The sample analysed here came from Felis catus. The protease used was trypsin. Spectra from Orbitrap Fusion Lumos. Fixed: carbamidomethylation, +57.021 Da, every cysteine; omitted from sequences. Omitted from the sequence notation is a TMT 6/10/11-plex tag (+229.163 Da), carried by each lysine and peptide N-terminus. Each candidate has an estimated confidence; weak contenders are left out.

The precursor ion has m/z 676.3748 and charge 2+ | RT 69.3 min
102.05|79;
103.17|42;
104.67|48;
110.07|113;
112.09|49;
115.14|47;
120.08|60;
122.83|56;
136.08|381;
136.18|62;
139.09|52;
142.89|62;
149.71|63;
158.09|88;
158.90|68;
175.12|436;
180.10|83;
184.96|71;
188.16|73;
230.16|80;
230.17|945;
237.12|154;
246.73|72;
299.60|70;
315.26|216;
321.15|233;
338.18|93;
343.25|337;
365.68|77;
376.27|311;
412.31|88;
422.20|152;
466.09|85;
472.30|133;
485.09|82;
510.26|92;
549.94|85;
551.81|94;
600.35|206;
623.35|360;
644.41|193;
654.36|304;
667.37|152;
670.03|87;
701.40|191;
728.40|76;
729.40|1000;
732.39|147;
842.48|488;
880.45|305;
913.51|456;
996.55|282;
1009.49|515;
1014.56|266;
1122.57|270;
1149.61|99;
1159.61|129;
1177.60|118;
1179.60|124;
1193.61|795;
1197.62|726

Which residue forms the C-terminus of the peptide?
R, that is, arginine.

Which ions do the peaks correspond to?
102.05: imm(E), 112.09: imm(R-NH3), 136.08: imm(Y), 158.09: y1-NH3, 175.12: y1, 230.17: intact tag, 315.26: a1, 321.15: y2-NH3, 338.18: y2, 343.25: b1, 422.20: y3-NH3, 472.30: b2, 510.26: y4, 600.35: b3, 623.35: y5, 667.37: parent-H2O++, 701.40: a4, 729.40: b4, 842.48: b5, 880.45: y7, 913.51: b6, 996.55: b7-H2O, 1009.49: y8, 1014.56: b7, 1159.61: b8-H2O

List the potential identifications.
LEQEIATYR
ID confidence: 0.99

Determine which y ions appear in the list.
y1, y2, y4, y5, y7 and y8.